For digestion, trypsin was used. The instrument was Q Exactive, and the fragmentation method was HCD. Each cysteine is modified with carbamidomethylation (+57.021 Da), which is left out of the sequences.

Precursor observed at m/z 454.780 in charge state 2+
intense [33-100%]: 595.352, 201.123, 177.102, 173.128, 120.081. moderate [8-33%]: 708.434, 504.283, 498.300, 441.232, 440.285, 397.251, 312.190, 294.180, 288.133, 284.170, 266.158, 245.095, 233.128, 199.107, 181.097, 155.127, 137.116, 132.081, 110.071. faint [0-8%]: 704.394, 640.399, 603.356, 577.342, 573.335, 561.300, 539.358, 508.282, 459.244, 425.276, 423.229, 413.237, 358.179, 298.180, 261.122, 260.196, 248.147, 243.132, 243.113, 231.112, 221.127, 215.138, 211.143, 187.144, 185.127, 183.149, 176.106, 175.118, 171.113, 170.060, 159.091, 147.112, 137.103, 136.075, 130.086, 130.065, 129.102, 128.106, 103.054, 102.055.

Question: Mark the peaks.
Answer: y1 (155.13) | y2 (284.17) | y3 (397.25) | y4 (498.30) | y5 (595.35) | y5++ (298.18) | y6 (708.43) | b2 (201.12) | y1-H2O (137.12) | y2-H2O (266.16) | y5-H2O (577.34) | a2 (173.13) | internal-IPT-H2O (294.18) | internal-IPT (312.19) | internal-LIPT (425.28) | internal-PTLE (441.23) | immonium E (102.06)

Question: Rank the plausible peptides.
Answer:
- SLIPTLEK[+8.0142] | 99%